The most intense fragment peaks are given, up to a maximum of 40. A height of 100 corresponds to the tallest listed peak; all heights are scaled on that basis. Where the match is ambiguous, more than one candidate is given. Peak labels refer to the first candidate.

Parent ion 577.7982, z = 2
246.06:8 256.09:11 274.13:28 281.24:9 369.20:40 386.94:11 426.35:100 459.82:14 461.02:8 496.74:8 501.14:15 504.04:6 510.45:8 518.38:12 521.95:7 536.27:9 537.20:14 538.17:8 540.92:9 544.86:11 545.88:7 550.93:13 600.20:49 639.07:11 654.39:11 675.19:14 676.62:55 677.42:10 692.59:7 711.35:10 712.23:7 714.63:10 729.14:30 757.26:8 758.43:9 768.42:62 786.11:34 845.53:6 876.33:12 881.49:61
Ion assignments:
* 369.20 = y(3) +PPR
* 426.35 = y(4) +G
* 654.39 = y(6) +VE
* 768.42 = y(7) +N
* 881.49 = y(8) +I
* 274.13 = b(2) +[Carbamidomethyl]-SE
* 386.94 = b(3) +I
* 501.14 = b(4) +N
* 600.20 = b(5) +V
* 729.14 = b(6) +E
* 786.11 = b(7) +G
* 537.20 = y(5)-H2O
* 496.74 = y(9)-H2O 2+
* 256.09 = b(2)-H2O
* 711.35 = b(6)-H2O
* 246.06 = a(2)
Candidate: [Carbamidomethyl]-SEINVEGPPR [medium, 70%]
Observed mass: 1153.582 Da

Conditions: Sample from Mus musculus. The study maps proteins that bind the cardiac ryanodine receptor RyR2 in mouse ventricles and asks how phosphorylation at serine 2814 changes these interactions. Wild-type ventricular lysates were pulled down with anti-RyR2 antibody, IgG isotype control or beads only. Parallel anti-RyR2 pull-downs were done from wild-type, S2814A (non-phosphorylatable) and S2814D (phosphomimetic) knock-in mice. Recorded for this sample: material: heart ventricle lysate. The enzyme used for digestion was trypsin. Fragment spectra were generated by CID and measured on LTQ Orbitrap Discovery. Fragment tolerance: 0.5 m/z.